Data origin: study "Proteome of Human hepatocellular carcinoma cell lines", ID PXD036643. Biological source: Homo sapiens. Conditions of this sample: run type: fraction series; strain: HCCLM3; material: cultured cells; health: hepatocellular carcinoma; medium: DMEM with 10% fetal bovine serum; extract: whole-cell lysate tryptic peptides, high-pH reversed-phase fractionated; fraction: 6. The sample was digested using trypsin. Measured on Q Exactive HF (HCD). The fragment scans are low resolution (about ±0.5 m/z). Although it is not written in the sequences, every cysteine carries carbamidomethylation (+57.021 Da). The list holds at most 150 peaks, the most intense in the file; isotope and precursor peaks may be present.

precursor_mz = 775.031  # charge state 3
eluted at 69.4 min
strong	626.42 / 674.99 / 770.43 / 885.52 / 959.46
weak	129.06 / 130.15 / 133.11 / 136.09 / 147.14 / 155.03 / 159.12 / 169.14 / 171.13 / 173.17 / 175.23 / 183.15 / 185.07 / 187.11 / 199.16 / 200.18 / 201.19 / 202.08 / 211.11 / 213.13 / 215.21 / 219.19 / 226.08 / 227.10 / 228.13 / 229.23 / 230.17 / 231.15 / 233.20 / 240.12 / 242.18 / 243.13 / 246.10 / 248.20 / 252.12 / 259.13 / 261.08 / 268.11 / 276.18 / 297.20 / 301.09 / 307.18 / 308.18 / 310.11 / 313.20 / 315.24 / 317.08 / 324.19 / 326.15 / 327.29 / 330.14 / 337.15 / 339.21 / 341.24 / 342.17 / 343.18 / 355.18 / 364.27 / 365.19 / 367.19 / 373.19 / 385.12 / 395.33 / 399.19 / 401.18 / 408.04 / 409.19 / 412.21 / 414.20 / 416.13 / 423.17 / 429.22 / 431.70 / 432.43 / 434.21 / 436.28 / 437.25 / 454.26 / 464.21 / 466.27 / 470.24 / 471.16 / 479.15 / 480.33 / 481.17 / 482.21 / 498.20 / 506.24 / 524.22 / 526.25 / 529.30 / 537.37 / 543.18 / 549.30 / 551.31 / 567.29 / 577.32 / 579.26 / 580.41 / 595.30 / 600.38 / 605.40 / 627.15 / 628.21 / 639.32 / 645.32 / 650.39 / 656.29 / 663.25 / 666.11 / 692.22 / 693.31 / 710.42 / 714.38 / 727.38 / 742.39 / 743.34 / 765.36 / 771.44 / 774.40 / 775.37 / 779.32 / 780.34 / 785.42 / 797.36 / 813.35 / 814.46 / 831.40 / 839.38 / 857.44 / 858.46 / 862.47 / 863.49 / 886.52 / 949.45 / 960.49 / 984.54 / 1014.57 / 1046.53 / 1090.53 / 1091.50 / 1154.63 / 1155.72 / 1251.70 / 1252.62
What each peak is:
| m/z | ion |
|---|---|
| 147.14 | y1 |
| 365.19 | y3 |
| 436.28 | y4 |
| 650.39 | y6 |
| 765.36 | y7 |
| 862.47 | y8 |
| 959.46 | y9 |
| 480.33 | y9^2 |
| 1090.53 | y10 |
| 674.99 | y12^2 |
| 330.14 | b3 |
| 429.22 | b4 |
| 543.18 | b5 |
| 656.29 | b6 |
| 727.38 | b7 |
| 437.25 | y4 isotope |
| 863.49 | y8 isotope |
| 960.49 | y9 isotope |
| 1091.50 | y10 isotope |
Possible identities:
#1 SNQVNLASCCVMPPDLTAFAK [99%]
PTMs: only the fixed ones
Bonds covered: 14 of 20
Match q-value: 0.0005
Measured neutral mass: 2322.071 Da
Termini: one end was not made by the enzyme
Order not shown by the fragments: S1-Q3, S8-C9, C10-V11, L16-T17, F19-A20